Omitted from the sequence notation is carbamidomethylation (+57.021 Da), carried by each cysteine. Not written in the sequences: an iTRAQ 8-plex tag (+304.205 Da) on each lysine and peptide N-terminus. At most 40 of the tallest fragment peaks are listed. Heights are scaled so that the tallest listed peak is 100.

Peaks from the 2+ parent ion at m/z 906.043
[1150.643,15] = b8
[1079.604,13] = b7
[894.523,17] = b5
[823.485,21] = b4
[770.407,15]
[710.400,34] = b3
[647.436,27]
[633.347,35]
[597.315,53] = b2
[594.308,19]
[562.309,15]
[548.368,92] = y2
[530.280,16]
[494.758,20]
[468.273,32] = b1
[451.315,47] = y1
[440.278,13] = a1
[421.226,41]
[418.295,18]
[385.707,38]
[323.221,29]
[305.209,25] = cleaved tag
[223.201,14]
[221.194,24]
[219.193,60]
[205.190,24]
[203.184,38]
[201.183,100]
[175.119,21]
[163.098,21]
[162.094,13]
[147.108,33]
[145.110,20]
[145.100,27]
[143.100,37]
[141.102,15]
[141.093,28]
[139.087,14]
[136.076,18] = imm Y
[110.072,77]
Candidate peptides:
1. YEILAANAIPK - 99%
PTMs: only the fixed ones; Molecular formula: C70[13C]14H139N19[15N]2O22; Calculated monoisotopic mass: 1810.0814 Da; Intensity explained: 31%; Backbone bonds with an ion: 9 of 10; Species: Homo sapiens

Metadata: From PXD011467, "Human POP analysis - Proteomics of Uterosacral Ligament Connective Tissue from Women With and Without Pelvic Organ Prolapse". The origin of the sample is Homo sapiens. Experimental condition: material: uterosacral ligament connective tissue. Protease: trypsin. Acquisition instrument: Q Exactive.